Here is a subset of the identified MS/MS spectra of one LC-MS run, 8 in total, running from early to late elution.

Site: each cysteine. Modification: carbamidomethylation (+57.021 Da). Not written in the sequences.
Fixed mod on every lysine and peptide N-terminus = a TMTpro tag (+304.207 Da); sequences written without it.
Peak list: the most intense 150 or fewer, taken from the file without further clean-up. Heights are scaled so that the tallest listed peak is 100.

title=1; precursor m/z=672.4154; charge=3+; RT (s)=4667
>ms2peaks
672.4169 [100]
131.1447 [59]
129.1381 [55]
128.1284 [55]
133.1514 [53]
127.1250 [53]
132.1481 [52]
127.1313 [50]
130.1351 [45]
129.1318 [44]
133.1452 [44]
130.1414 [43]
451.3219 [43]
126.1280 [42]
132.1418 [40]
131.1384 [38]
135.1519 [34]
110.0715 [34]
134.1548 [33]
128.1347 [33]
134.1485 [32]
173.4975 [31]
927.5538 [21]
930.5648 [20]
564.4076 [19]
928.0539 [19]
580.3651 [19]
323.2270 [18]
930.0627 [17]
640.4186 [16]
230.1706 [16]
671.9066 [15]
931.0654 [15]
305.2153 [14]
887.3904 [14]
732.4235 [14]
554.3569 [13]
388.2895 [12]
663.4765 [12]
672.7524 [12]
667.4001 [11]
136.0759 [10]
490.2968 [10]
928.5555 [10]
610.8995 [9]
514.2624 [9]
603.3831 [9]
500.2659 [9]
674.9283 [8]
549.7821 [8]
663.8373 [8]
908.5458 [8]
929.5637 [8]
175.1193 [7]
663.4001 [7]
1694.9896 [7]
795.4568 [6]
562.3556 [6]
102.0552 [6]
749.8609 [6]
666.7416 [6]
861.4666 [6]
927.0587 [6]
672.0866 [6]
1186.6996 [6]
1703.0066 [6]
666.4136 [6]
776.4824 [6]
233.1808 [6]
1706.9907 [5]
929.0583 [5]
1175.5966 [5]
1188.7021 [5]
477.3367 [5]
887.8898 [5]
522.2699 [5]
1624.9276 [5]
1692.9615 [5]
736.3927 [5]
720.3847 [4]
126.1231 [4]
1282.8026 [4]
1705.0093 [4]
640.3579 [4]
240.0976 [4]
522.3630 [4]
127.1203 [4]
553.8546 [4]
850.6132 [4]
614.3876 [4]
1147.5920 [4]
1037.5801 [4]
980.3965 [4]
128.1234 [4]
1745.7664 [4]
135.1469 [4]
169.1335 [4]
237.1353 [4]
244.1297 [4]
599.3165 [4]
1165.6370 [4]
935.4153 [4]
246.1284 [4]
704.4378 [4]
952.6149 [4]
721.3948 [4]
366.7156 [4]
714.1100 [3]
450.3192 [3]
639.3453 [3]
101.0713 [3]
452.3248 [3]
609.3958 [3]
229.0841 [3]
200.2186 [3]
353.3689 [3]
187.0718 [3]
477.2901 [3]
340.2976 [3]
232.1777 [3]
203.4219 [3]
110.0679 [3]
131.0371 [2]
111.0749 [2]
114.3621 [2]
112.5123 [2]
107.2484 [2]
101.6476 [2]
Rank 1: KIQELQSEK
Match confidence: almost certain
Calculated mass: 2014.2244 Da; Precursor error: -0.0 ppm
Peak identities:
451.3219  y1
580.3651  y2
667.4001  y3
795.4568  y4
908.5458  y5
1037.5801  y6
1165.6370  y7
554.3569  b4²⁺
610.8995  b5²⁺
674.9283  b6²⁺
562.3556  y2-H2O
666.4136  precursor-H2O³⁺
672.4169  precursor³⁺
101.0713  immonium Q
102.0552  immonium E
305.2153  cleaved tag
126.1231  tag reporter
126.1280  tag reporter
127.1203  tag reporter
127.1250  tag reporter
127.1313  tag reporter
128.1234  tag reporter
128.1284  tag reporter
128.1347  tag reporter
129.1318  tag reporter
129.1381  tag reporter
130.1351  tag reporter
130.1414  tag reporter
131.1384  tag reporter
131.1447  tag reporter
132.1418  tag reporter
132.1481  tag reporter
133.1452  tag reporter
133.1514  tag reporter
134.1485  tag reporter
134.1548  tag reporter
135.1469  tag reporter
135.1519  tag reporter
452.3248  y1 isotope
672.7524  precursor³⁺ isotope

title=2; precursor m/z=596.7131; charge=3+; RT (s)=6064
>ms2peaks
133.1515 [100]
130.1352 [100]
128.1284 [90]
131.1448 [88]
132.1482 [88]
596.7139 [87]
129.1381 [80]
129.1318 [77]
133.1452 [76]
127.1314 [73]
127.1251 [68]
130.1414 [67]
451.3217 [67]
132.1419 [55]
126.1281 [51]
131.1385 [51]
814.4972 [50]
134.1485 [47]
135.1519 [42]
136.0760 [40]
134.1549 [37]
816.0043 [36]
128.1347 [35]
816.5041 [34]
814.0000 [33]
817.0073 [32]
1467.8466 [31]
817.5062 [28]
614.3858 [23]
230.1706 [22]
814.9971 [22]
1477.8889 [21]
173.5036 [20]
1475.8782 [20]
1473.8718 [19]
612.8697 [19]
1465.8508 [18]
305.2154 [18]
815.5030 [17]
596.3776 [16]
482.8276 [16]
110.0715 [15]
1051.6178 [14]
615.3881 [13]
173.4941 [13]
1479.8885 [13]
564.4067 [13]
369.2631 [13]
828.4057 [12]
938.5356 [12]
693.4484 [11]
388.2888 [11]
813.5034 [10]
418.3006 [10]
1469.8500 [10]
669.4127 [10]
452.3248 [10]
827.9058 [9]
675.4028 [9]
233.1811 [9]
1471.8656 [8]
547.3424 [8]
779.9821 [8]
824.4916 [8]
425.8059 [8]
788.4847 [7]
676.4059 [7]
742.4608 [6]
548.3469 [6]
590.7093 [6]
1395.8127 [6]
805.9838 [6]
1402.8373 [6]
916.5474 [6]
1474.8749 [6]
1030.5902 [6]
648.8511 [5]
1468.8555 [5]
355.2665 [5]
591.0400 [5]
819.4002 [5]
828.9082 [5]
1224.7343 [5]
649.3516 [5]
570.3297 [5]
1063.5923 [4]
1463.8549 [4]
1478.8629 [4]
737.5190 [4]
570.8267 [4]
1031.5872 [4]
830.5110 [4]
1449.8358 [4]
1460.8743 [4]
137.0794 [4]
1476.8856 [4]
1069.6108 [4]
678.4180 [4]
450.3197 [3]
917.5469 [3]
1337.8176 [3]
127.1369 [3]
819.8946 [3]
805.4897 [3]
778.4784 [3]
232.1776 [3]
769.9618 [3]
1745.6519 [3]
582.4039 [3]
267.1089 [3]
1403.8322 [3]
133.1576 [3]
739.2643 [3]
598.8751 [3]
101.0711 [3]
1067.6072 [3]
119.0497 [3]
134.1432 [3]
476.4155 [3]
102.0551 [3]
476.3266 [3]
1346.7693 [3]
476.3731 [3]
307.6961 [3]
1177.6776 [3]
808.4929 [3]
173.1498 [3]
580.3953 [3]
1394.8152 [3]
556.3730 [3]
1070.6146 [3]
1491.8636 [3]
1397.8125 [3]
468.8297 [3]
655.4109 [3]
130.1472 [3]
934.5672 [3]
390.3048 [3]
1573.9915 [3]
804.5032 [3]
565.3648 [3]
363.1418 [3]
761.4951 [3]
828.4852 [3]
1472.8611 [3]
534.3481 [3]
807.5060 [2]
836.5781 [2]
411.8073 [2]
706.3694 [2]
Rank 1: KINMELK
Match confidence: highly likely
Calculated mass: 1787.1161 Da; Precursor error: +0.8 ppm
Peak identities:
451.3217  y1
564.4067  y2
693.4484  y3
824.4916  y4
938.5356  y5
1051.6178  y6
737.5190  b1
369.2631  b1²⁺
425.8059  b2²⁺
482.8276  b3²⁺
1224.7343  b5
612.8697  b5²⁺
1337.8176  b6
669.4127  b6²⁺
590.7093  precursor-H2O³⁺
596.7139  precursor³⁺
102.0551  immonium E
305.2154  cleaved tag
126.1281  tag reporter
127.1251  tag reporter
127.1314  tag reporter
127.1369  tag reporter
128.1284  tag reporter
128.1347  tag reporter
129.1318  tag reporter
129.1381  tag reporter
130.1352  tag reporter
130.1414  tag reporter
130.1472  tag reporter
131.1385  tag reporter
131.1448  tag reporter
132.1419  tag reporter
132.1482  tag reporter
133.1452  tag reporter
133.1515  tag reporter
133.1576  tag reporter
134.1432  tag reporter
134.1485  tag reporter
134.1549  tag reporter
135.1519  tag reporter
452.3248  y1 isotope
591.0400  precursor-H2O³⁺ isotope
Probable co-eluting peptide: IEQLQNHENEDIYK (4+), giving b2 547.3424, y2 614.3858, b3 675.4028, b4 788.4847, b5 916.5474, b6 1030.5902

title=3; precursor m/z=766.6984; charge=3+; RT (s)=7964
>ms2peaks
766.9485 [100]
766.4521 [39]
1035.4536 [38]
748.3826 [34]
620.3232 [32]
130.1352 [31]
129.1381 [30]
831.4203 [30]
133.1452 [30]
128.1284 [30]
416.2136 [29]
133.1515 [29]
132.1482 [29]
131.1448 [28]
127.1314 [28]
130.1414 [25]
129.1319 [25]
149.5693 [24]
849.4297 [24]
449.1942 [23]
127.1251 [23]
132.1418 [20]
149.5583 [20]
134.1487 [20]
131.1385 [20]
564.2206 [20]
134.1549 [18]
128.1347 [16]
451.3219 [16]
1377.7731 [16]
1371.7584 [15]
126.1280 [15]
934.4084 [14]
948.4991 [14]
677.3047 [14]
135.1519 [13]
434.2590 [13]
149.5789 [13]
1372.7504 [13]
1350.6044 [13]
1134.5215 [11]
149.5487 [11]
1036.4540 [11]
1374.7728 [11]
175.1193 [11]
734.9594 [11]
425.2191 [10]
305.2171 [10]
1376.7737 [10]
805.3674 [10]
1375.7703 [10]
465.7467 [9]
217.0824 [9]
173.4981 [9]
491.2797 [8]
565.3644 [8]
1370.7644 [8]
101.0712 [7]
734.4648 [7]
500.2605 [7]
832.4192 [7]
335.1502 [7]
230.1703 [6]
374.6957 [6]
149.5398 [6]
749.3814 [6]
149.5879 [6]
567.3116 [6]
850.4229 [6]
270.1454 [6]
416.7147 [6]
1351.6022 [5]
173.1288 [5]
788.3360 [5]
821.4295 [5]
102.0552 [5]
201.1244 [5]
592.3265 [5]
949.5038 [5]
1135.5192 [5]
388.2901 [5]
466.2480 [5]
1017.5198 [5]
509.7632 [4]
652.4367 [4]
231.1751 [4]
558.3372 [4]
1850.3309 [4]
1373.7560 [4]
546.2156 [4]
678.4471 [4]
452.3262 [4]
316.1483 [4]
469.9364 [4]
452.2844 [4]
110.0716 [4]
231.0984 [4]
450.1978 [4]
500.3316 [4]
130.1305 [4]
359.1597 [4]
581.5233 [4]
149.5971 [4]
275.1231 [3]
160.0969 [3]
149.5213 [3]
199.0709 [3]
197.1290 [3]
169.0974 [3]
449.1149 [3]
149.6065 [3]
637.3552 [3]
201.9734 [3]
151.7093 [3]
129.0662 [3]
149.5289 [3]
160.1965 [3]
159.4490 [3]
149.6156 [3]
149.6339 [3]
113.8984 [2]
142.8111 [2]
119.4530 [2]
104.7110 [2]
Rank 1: EGEQTVSEVTEQLDNCR
Match confidence: almost certain
Calculated mass: 2297.0766 Da; Precursor error: -1.4 ppm
Peak identities:
175.1193  y1
335.1502  y2
449.1942  y3
564.2206  y4
677.3047  y5
805.3674  y6
934.4084  y7
1035.4536  y8
1134.5215  y9
1350.6044  y11
434.2590  b1
491.2797  b2
620.3232  b3
748.3826  b4
849.4297  b5
948.4991  b6
546.2156  y4-H2O
788.3360  y6-NH3
831.4203  b5-H2O
1017.5198  b7-H2O
592.3265  a3
821.4295  a5
173.1288  int(TV-CO)
199.0709  int(SE-H2O)
201.1244  int(TV)
217.0824  int(SE)
231.0984  int(TE)
359.1597  int(EQT)
416.2136  int(QTVS)
101.0712  immonium Q
102.0552  immonium E
305.2171  cleaved tag
126.1280  tag reporter
127.1251  tag reporter
127.1314  tag reporter
128.1284  tag reporter
128.1347  tag reporter
129.1319  tag reporter
129.1381  tag reporter
130.1305  tag reporter
130.1352  tag reporter
130.1414  tag reporter
131.1385  tag reporter
131.1448  tag reporter
132.1418  tag reporter
132.1482  tag reporter
133.1452  tag reporter
133.1515  tag reporter
134.1487  tag reporter
134.1549  tag reporter
135.1519  tag reporter
450.1978  y3 isotope
749.3814  b4 isotope
832.4192  b5-H2O isotope
949.5038  b6 isotope
1036.4540  y8 isotope
1135.5192  y9 isotope
1351.6022  y11 isotope

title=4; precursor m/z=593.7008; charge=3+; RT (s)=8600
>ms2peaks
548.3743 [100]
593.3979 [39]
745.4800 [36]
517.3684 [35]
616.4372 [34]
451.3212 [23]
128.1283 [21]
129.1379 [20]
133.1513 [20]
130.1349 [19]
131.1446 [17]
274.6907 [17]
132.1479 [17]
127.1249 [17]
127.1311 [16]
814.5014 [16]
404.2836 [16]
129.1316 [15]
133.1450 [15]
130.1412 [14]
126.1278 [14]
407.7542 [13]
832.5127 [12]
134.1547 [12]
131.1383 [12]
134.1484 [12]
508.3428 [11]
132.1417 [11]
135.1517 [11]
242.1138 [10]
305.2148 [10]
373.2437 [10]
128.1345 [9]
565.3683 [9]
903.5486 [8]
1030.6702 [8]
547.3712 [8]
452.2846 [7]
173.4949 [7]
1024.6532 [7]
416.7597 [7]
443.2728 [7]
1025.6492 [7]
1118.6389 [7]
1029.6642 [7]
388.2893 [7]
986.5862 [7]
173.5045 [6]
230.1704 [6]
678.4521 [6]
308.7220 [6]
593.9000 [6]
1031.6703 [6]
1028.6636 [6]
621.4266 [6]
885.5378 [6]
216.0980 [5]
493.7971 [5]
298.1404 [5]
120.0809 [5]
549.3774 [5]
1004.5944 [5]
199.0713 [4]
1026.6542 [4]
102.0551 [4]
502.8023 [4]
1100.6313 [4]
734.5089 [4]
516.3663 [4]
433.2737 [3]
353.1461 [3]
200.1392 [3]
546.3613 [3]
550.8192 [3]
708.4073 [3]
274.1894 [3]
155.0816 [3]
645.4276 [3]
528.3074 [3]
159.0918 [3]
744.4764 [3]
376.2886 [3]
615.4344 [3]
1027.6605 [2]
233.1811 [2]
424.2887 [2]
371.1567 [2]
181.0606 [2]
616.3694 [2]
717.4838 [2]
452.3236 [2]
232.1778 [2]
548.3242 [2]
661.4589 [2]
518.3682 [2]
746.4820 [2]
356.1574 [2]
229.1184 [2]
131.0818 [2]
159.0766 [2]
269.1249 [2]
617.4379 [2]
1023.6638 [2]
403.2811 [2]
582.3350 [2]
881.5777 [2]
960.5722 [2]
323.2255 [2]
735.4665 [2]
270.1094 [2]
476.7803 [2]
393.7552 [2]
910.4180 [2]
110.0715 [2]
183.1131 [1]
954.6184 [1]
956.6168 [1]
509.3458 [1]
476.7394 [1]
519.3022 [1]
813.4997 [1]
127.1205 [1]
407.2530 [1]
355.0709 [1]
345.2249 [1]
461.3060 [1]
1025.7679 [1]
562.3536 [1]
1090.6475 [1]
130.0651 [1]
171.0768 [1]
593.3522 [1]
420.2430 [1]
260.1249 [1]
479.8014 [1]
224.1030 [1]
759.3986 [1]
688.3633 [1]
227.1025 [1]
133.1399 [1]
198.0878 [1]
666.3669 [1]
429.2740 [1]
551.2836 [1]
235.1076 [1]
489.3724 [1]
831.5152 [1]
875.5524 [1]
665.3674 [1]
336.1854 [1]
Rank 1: VIVESATNIPK
Match confidence: almost certain
Calculated mass: 1778.0799 Da; Precursor error: +0.4 ppm
Peak identities:
451.3212  y1
548.3743  y2
274.6907  y2²⁺
661.4589  y3
582.3350  y8²⁺
404.2836  b1
517.3684  b2
616.4372  b3
745.4800  b4
832.5127  b5
903.5486  b6
1004.5944  b7
1118.6389  b8
814.5014  b5-H2O
885.5378  b6-H2O
986.5862  b7-H2O
1100.6313  b8-H2O
376.2886  a1
489.3724  a2
717.4838  a4
875.5524  a6
1090.6475  a8
131.0818  int(SA-CO)
159.0766  int(SA)
198.0878  int(TN-H2O)
216.0980  int(TN)
229.1184  int(VE)
242.1138  int(SAT-H2O)
260.1249  int(SAT)
102.0551  immonium E
305.2148  cleaved tag
126.1278  tag reporter
127.1205  tag reporter
127.1249  tag reporter
127.1311  tag reporter
128.1283  tag reporter
128.1345  tag reporter
129.1316  tag reporter
129.1379  tag reporter
130.1349  tag reporter
130.1412  tag reporter
131.1383  tag reporter
131.1446  tag reporter
132.1417  tag reporter
132.1479  tag reporter
133.1399  tag reporter
133.1450  tag reporter
133.1513  tag reporter
134.1484  tag reporter
134.1547  tag reporter
135.1517  tag reporter
452.3236  y1 isotope
518.3682  b2 isotope
549.3774  y2 isotope
617.4379  b3 isotope
746.4820  b4 isotope

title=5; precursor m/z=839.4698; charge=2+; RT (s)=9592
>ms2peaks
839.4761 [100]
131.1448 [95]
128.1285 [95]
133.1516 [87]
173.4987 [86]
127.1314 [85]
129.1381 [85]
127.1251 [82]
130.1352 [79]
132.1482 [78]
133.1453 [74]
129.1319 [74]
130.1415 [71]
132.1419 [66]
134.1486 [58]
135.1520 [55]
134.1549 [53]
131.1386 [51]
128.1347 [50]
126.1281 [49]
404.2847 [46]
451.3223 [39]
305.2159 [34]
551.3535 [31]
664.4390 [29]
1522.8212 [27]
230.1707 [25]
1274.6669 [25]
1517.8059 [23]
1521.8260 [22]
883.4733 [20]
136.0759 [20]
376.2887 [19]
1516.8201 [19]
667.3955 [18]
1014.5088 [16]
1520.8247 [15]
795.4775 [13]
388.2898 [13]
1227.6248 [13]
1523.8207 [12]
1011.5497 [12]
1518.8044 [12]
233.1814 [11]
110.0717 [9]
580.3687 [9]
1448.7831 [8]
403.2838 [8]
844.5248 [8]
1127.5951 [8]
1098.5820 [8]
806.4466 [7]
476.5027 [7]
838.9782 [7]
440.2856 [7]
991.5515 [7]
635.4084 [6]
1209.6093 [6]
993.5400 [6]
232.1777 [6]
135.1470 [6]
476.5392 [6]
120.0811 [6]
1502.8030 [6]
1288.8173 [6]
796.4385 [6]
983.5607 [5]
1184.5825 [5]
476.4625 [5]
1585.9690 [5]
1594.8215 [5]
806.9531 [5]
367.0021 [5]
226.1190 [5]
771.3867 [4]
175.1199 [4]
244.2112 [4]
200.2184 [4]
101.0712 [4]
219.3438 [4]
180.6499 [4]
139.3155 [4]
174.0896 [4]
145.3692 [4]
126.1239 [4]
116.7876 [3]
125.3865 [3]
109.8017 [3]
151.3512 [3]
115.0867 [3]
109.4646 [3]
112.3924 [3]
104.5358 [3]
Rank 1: VFLMSESEK
Match confidence: almost certain
Calculated mass: 1676.9304 Da; Precursor error: -3.2 ppm
Peak identities:
451.3223  y1
580.3687  y2
667.3955  y3
796.4385  y4
883.4733  y5
1014.5088  y6
1127.5951  y7
1274.6669  y8
404.2847  b1
551.3535  b2
664.4390  b3
795.4775  b4
1011.5497  b6
1098.5820  b7
1227.6248  b8
993.5400  b6-H2O
1209.6093  b8-H2O
376.2887  a1
983.5607  a6
839.4761  precursor²⁺
120.0811  immonium F
305.2159  cleaved tag
126.1239  tag reporter
126.1281  tag reporter
127.1251  tag reporter
127.1314  tag reporter
128.1285  tag reporter
128.1347  tag reporter
129.1319  tag reporter
129.1381  tag reporter
130.1352  tag reporter
130.1415  tag reporter
131.1386  tag reporter
131.1448  tag reporter
132.1419  tag reporter
132.1482  tag reporter
133.1453  tag reporter
133.1516  tag reporter
134.1486  tag reporter
134.1549  tag reporter
135.1470  tag reporter
135.1520  tag reporter

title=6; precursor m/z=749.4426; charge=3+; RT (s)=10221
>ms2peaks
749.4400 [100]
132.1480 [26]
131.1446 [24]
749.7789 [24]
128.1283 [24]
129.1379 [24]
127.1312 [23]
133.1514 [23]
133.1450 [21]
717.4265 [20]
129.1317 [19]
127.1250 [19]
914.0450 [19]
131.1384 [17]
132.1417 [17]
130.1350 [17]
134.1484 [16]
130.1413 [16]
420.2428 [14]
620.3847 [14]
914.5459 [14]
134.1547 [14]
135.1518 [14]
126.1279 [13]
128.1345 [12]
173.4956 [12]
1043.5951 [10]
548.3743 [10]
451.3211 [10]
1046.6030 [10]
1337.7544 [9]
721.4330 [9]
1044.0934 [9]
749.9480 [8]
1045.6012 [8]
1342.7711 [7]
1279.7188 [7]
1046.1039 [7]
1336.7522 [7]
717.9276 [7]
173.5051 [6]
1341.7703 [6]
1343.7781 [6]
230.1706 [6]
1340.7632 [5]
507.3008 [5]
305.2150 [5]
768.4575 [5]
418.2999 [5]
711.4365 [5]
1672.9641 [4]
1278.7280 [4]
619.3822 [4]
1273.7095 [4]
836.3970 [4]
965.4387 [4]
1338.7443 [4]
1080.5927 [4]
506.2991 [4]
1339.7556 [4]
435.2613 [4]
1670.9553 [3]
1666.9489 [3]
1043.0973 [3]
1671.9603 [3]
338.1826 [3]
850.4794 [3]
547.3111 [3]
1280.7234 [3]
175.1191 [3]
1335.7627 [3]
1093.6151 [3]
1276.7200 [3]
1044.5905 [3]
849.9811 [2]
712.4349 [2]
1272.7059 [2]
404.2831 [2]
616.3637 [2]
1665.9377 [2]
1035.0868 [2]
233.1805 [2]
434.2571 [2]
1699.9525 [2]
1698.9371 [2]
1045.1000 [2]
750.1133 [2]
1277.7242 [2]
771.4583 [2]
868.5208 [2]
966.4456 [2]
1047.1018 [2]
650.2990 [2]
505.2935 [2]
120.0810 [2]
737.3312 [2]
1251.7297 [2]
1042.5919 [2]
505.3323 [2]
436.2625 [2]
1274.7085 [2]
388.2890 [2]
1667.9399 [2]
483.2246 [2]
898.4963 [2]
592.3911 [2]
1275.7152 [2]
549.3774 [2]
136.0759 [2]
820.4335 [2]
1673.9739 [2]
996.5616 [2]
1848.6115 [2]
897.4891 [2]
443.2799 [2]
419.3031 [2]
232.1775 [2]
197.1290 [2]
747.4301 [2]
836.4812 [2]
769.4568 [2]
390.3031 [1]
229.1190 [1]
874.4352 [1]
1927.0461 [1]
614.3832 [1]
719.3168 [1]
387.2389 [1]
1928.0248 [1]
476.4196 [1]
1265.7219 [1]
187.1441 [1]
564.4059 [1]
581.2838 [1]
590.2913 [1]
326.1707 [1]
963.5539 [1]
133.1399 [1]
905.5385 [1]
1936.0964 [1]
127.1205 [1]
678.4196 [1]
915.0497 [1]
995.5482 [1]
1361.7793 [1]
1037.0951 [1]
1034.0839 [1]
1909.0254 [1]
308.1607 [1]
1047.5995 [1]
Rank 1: DPVLRPGVLGNFEPK
Match confidence: highly likely
Calculated mass: 2245.3080 Da; Precursor error: -0.9 ppm
Peak identities:
451.3211  y1
548.3743  y2
995.5482  y6
1361.7793  y10
914.0450  y14²⁺
420.2428  b1
616.3637  b3
443.2799  b5²⁺
849.9811  b13²⁺
905.5385  y14-NH3²⁺
711.4365  b4-H2O
868.5208  b5-NH3
749.4400  precursor³⁺
620.3847  int(PVLRPG)
120.0810  immonium F
305.2150  cleaved tag
126.1279  tag reporter
127.1205  tag reporter
127.1250  tag reporter
127.1312  tag reporter
128.1283  tag reporter
128.1345  tag reporter
129.1317  tag reporter
129.1379  tag reporter
130.1350  tag reporter
130.1413  tag reporter
131.1384  tag reporter
131.1446  tag reporter
132.1417  tag reporter
132.1480  tag reporter
133.1399  tag reporter
133.1450  tag reporter
133.1514  tag reporter
134.1484  tag reporter
134.1547  tag reporter
135.1518  tag reporter
549.3774  y2 isotope
712.4349  b4-H2O isotope
749.7789  precursor³⁺ isotope
750.1133  precursor³⁺ 2nd isotope
850.4794  b13²⁺ isotope
914.5459  y14²⁺ isotope
915.0497  y14²⁺ 2nd isotope

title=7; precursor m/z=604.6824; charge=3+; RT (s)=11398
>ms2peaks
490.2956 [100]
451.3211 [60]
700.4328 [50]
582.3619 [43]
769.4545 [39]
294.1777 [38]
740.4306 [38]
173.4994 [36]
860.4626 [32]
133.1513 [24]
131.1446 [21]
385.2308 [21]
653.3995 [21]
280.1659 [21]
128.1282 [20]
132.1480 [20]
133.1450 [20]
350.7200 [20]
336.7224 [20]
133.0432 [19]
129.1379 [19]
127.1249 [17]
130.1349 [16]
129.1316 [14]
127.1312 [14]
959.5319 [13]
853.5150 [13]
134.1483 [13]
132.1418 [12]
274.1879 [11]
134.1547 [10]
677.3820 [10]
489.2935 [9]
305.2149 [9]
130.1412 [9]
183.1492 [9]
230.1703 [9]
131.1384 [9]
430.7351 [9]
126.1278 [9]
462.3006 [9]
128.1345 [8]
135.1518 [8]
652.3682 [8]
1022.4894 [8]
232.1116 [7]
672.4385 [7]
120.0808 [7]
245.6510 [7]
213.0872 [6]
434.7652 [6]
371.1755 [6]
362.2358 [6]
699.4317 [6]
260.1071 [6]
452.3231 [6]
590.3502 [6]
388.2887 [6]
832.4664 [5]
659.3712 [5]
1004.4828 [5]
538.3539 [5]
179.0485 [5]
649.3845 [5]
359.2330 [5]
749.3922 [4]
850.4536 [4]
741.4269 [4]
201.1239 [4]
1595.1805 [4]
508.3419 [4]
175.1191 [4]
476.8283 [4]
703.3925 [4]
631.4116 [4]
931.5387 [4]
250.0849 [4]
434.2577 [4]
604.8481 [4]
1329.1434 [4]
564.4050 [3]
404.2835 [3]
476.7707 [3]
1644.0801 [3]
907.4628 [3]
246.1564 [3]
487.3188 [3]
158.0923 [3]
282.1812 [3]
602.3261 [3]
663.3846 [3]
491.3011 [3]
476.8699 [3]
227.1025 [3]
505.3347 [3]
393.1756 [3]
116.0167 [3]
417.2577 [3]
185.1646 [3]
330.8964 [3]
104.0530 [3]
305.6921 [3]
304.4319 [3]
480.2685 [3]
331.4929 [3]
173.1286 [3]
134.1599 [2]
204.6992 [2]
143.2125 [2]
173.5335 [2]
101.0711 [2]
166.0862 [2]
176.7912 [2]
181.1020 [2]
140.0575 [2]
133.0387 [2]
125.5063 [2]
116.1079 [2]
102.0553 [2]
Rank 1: GQPLCVLSAMK
Match confidence: almost certain
Calculated mass: 1811.0294 Da; Precursor error: -2.2 ppm
Peak identities:
451.3211  y1
582.3619  y2
653.3995  y3
740.4306  y4
853.5150  y5
362.2358  b1
490.2956  b2
700.4328  b4
860.4626  b5
959.5319  b6
462.3006  a2
672.4385  a4
832.4664  a5
931.5387  a6
173.1286  int(LS-CO)
201.1239  int(LS)
232.1116  int(CV-CO)
260.1071  int(CV)
371.1755  int(PLC)
101.0711  immonium Q
104.0530  immonium M
133.0432  immonium C(cam)
305.2149  cleaved tag
126.1278  tag reporter
127.1249  tag reporter
127.1312  tag reporter
128.1282  tag reporter
128.1345  tag reporter
129.1316  tag reporter
129.1379  tag reporter
130.1349  tag reporter
130.1412  tag reporter
131.1384  tag reporter
131.1446  tag reporter
132.1418  tag reporter
132.1480  tag reporter
133.1450  tag reporter
133.1513  tag reporter
134.1483  tag reporter
134.1547  tag reporter
134.1599  tag reporter
135.1518  tag reporter
452.3231  y1 isotope
491.3011  b2 isotope

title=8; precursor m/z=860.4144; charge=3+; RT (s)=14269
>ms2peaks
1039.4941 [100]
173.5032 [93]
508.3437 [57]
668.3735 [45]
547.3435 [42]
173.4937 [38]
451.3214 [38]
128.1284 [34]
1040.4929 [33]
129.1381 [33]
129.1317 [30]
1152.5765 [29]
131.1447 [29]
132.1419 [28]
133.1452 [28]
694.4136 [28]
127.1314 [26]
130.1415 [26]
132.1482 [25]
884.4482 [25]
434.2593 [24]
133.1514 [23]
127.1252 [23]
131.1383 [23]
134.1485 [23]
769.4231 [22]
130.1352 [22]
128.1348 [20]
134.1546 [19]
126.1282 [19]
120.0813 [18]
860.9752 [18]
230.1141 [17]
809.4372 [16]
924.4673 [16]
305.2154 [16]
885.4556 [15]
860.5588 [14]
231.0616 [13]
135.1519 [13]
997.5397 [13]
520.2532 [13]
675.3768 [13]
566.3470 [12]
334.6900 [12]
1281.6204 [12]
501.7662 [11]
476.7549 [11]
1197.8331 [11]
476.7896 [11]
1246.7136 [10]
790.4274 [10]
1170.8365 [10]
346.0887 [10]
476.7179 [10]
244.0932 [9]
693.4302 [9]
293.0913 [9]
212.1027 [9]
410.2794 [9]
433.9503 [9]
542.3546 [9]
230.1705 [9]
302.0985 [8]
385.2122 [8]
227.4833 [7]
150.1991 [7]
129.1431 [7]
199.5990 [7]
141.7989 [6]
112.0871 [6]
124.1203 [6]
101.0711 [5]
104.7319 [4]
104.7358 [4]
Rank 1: EIFDDDLEDDALDTCGK
Match confidence: almost certain
Calculated mass: 2578.2242 Da; Precursor error: -1.1 ppm
Peak identities:
451.3214  y1
508.3437  y2
668.3735  y3
334.6900  y3²⁺
769.4231  y4
385.2122  y4²⁺
884.4482  y5
997.5397  y6
434.2593  b1
547.3435  b2
694.4136  b3
809.4372  b4
924.4673  b5
1039.4941  b6
1152.5765  b7
1281.6204  b8
231.0616  int(DD)
302.0985  int(DDA)
346.0887  int(DDD)
120.0813  immonium F
305.2154  cleaved tag
126.1282  tag reporter
127.1252  tag reporter
127.1314  tag reporter
128.1284  tag reporter
128.1348  tag reporter
129.1317  tag reporter
129.1381  tag reporter
129.1431  tag reporter
130.1352  tag reporter
130.1415  tag reporter
131.1383  tag reporter
131.1447  tag reporter
132.1419  tag reporter
132.1482  tag reporter
133.1452  tag reporter
133.1514  tag reporter
134.1485  tag reporter
134.1546  tag reporter
135.1519  tag reporter
885.4556  y5 isotope
1040.4929  b6 isotope

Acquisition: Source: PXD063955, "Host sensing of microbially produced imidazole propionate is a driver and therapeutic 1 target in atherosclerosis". The sample was prepared from Mus musculus. Proteins were proteolysed with trypsin. The spectra come from Orbitrap Fusion, and fragmentation was by HCD.